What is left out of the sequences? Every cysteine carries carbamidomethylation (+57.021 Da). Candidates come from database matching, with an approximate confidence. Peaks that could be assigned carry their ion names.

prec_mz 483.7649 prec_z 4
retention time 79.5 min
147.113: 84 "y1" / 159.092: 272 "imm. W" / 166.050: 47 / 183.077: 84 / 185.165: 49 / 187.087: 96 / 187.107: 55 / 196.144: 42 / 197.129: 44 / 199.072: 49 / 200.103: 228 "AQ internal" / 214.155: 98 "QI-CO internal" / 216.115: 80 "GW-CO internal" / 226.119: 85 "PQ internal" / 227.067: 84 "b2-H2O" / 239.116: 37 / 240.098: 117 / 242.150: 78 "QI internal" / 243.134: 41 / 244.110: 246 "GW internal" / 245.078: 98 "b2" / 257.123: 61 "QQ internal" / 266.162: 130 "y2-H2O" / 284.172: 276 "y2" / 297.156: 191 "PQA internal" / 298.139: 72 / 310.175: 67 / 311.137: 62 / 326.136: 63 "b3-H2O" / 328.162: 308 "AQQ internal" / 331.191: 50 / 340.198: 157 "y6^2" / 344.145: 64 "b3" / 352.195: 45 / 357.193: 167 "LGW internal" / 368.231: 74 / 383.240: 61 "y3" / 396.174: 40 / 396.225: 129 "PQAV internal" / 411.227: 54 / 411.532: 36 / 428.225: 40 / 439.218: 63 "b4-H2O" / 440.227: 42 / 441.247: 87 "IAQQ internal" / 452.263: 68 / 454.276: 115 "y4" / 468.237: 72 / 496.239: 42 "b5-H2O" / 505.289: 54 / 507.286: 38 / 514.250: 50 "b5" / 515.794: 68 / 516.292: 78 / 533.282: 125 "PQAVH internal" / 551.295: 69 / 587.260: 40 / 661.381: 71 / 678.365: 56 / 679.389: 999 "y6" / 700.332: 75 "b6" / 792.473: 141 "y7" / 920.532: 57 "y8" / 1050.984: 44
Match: EDVLGWIAQQIPQAVHK
ID confidence: firm
Mods: none
Chemical formula: C88H138N24O25
Calculated mass: 1931.0265 Da
Mass error: +2.1 ppm
Bond coverage: 11 of 16
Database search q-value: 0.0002
Neutral mass: 1931.030 Da

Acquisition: Enzyme used for proteolysis: trypsin. Frag. method: HCD.